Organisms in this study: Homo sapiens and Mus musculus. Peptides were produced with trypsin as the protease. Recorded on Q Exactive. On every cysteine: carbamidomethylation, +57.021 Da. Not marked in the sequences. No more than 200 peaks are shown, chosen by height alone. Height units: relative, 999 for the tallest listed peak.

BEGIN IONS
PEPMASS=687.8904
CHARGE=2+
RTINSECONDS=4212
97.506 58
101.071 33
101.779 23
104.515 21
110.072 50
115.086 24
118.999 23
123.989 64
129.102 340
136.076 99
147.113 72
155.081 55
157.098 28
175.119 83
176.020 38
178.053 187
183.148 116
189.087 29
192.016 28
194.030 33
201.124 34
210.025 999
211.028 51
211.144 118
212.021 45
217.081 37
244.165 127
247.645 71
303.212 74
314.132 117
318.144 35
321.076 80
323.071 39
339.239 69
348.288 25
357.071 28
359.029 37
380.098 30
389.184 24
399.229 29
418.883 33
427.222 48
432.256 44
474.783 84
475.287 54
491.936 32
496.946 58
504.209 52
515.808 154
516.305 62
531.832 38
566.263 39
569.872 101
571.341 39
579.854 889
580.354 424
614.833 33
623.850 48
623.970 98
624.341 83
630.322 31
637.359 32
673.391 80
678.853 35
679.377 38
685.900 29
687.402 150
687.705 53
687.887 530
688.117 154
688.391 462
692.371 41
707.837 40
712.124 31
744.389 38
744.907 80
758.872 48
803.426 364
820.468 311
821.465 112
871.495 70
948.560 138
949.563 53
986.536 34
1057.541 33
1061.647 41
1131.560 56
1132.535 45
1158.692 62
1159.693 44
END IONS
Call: TDPLKFQIERK
Probability correct: 0.99
Chemical formula: C62H103N17O18
Share of listed intensity explained: 51%
Bonds covered: 9 of 10
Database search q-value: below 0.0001
Protein: Large ribosomal subunit protein bL19m (MRPL19, P49406)
Location: 87-97
Species: Homo sapiens
Measured neutral mass: 1373.766 Da
Peak assignments:
immonium Q 101.071
y_1-H2O 129.102
y_1 147.113
a_2 189.087
b_2 217.081
y_2 303.212
b_3 314.132
PLK internal 339.239
b_4 427.222
y_3 432.256
y_7++ 474.783
y_7++ 13C 475.287
y_9-NH3++ 571.341
y_9++ 579.854
y_9++ 13C 580.354
b_10++ 614.833
y_10++ 637.359
y_5 673.391
precursor-NH3++ 679.377
precursor++ 687.887
precursor++ 13C 688.391
y_6-NH3 803.426
y_6 820.468
y_6 13C 821.465
y_7 948.560
y_7 13C 949.563
y_8 1061.647
y_9 1158.692
y_9 13C 1159.693